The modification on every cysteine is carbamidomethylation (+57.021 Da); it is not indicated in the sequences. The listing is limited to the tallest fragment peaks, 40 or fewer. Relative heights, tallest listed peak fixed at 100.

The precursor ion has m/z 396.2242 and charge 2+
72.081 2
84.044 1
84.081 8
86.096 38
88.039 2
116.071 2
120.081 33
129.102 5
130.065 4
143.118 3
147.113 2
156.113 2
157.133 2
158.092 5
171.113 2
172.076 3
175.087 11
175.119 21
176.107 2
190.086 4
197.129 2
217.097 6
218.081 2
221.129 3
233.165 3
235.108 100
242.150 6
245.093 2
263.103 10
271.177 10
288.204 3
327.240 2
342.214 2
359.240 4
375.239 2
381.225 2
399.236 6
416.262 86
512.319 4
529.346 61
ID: DFIGALR - near certain, 99%
Mods: none | Formula: C36H58N10O10 | Monoisotopic mass: 790.4337 Da | Mass error: +0.1 ppm | Explained intensity: 86% | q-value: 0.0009 | Neutral mass: 790.434 Da
Fragment ions: 86.10 is immonium L/I | 88.04 is a1 | 120.08 is immonium F | 143.12 is IG-CO internal | 158.09 is y1-NH3 | 171.11 is IG internal | 175.12 is y1 | 235.11 is a2 | 242.15 is IGA internal | 245.09 is b2-H2O | 263.10 is b2 | 271.18 is y2-NH3 | 288.20 is y2 | 342.21 is y3-NH3 | 359.24 is y3 | 399.24 is y4-NH3 | 416.26 is y4 | 512.32 is y5-NH3 | 529.35 is y5

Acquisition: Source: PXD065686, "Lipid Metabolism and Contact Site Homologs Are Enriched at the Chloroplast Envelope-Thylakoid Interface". The sample was sourced from Lathyrus oleraceus. The proteins underwent trypsin digestion. Instrument: Orbitrap Eclipse.